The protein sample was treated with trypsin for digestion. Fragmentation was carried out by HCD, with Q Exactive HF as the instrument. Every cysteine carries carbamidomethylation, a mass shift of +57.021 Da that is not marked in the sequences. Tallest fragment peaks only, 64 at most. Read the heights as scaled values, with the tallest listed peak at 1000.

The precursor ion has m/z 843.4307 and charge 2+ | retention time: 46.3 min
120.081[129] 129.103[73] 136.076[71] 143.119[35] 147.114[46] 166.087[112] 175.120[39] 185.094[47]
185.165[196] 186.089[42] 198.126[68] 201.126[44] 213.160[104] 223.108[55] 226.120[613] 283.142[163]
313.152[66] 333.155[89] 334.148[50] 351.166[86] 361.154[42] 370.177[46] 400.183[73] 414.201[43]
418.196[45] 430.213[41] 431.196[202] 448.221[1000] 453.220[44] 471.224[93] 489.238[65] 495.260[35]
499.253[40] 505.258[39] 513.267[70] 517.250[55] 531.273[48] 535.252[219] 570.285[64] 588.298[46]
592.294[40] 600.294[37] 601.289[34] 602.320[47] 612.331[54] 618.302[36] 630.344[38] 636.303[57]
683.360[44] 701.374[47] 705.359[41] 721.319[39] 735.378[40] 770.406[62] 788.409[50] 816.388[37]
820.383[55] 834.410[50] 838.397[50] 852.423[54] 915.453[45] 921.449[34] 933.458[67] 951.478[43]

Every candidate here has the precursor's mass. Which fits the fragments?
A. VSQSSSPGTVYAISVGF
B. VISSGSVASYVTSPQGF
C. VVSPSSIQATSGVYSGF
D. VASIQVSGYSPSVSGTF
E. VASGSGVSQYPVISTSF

B = VISSGSVASYVTSPQGF.

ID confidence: firm, 99%
Annotated peaks: 120.081: imm. F | 136.076: imm. Y | 166.087: y1 | 185.094: internal SP | 185.165: a2 | 186.089: internal QG | 198.126: internal PQ-28 | 213.160: b2 | 223.108: y2 | 226.120: internal PQ | 283.142: internal PQG | 313.152: internal SPQ | 333.155: y3-18 | 351.166: y3 | 414.201: internal TSPQ | 431.196: y4-17 | 448.221: y4 | 513.267: b6-18 | 517.250: y5-18 | 531.273: b6 | 535.252: y5 | 612.331: b7-18 | 630.344: b7 | 636.303: y6 | 683.360: b8-18 | 701.374: b8 | 735.378: y7 | 770.406: b9-18 | 788.409: b9 | 834.410: parent-18^2 | 933.458: b10-18 | 951.478: b10